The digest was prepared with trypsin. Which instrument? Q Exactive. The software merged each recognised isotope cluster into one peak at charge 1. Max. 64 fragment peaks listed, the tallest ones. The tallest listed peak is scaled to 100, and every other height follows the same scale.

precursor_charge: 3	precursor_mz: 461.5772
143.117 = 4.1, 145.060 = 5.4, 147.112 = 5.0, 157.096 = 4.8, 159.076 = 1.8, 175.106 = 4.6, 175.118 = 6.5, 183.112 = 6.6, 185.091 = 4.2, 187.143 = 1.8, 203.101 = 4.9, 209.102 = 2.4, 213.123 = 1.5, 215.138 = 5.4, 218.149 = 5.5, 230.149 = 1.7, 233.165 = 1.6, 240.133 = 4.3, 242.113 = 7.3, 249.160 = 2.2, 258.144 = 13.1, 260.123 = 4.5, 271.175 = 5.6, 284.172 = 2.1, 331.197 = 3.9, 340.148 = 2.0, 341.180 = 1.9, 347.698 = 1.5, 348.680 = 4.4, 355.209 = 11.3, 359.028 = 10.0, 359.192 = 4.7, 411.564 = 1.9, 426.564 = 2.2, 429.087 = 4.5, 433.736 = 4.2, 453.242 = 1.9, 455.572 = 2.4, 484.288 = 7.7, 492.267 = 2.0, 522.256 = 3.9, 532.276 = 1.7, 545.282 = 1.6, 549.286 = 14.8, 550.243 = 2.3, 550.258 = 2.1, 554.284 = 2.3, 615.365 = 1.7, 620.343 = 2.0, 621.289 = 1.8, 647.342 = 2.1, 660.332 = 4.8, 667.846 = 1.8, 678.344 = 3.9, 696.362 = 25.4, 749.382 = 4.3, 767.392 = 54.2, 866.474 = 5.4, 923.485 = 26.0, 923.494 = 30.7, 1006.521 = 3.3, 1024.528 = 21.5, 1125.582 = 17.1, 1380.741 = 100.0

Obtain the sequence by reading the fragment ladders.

A neutral mass of 1381.710 Da follows from the precursor at m/z 461.5772 with charge 3+.

y ladder (C-terminus first), start = water + proton (19.018):
y1 147.112: +128.094 = K
y2 218.149: +71.037 = A
y3 355.209: +137.060 = H
y4 492.267: +137.058 = H
y5 549.286: +57.019 = G
y6 696.362: +147.076 = F
y7 767.392: +71.030 = A
y8 866.474: +99.082 = V
y9 923.485: +57.011 = G
y10 1024.528: +101.043 = T
y11 1125.582: +101.054 = T
Subtract the last y ion from the whole peptide (MH+): 257.14 = a gap (could be A + W, or E + K, or R + T, in either order)

Stepping through the b ions from the N-terminus, beginning from a proton (1.007):
b2 145.060: +144.053 = a gap (could be G + S, in either order)
b3 258.144: +113.084 = L/I
b4 359.192: +101.048 = T

Combined: [144.053]LTTGVAFGHHAK. These steps give only the mass of each gap. Read L as L or I.

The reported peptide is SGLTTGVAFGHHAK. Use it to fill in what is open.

The gap of 144.053 is SG, calculated 144.053.
Total: 1381.710 Da calculated, 1381.710 Da from the precursor.

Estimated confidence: 99%
Peak assignments:
145.06 → b2
147.11 → y1
157.10 → internal-GV
159.08 → internal-TG
175.11 → internal-TT-CO
185.09 → internal-TT-H2O
187.14 → internal-LT-CO
203.10 → internal-TT
209.10 → internal-HA
215.14 → internal-LT
218.15 → y2
230.15 → a3
240.13 → b3-H2O
242.11 → internal-TTG-H2O
258.14 → b3
260.12 → internal-TTG
331.20 → a4
341.18 → b4-H2O
348.68 → y6 2+
355.21 → y3
359.19 → b4
433.74 → y8 2+
455.57 → precursor-H2O 3+
492.27 → y4
549.29 → y5
554.28 → y11-H2O 2+
696.36 → y6
767.39 → y7
866.47 → y8
923.49 → y9
1006.52 → y10-H2O
1024.53 → y10
1125.58 → y11